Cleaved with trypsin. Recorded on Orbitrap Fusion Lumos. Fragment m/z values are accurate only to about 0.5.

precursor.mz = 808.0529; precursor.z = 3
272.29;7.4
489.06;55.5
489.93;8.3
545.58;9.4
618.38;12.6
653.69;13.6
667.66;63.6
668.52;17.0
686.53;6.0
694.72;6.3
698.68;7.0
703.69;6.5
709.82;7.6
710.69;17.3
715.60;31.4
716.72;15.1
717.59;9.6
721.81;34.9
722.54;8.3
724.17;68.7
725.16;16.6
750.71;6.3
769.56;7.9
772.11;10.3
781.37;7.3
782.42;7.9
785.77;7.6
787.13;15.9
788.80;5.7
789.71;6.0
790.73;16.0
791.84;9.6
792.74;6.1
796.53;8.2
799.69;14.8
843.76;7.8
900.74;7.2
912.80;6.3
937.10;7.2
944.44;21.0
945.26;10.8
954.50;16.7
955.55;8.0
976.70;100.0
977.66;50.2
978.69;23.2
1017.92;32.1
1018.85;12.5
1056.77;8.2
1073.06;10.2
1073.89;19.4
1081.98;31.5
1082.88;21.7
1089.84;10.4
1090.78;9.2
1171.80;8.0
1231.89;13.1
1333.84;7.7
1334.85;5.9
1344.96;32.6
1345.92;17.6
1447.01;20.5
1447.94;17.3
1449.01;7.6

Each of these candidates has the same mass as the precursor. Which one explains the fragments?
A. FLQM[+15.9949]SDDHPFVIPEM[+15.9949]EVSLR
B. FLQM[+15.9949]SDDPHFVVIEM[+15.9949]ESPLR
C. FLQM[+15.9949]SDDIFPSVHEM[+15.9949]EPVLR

Answer: A (FLQM[+15.9949]SDDHPFVIPEM[+15.9949]EVSLR). Looking at matched b and y ions, we get 17 for A, 11 for B and 6 for C.

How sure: 0.99
Ions assigned:
* 489.06 = y8++
* 545.58 = y9++
* 667.66 = b11++
* 721.81 = y18+++
* 724.17 = b12++
* 785.77 = y13++
* 900.74 = y15++
* 944.44 = y16++
* 976.70 = y8
* 977.66 = y8 isotope
* 1017.92 = y17++
* 1081.98 = y18++
* 1333.84 = b11
* 1334.85 = b11 isotope